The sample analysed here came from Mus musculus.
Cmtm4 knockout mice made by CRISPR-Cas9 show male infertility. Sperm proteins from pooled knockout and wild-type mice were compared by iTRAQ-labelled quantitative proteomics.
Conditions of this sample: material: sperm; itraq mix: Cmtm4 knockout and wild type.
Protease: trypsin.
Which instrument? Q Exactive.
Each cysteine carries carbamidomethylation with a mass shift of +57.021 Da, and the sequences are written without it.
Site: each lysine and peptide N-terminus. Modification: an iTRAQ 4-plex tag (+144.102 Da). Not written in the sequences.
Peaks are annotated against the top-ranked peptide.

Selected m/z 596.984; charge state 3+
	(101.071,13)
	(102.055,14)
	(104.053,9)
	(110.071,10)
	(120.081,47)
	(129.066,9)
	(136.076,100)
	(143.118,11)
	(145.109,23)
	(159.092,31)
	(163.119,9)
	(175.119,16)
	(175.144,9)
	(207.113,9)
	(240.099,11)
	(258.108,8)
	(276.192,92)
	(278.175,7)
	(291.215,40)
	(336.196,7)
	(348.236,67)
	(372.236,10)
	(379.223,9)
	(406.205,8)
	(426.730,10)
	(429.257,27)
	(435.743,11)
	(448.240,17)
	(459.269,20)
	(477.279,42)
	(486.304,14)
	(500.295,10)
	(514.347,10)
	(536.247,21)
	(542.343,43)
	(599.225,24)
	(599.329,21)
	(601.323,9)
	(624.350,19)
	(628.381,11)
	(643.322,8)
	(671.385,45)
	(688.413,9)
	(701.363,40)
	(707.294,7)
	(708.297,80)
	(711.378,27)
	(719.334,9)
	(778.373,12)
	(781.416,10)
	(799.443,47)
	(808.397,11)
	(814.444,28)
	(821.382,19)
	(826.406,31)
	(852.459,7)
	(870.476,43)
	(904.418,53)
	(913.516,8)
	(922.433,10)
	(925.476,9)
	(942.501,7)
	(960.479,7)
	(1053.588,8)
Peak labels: -
Putative IDs: not identified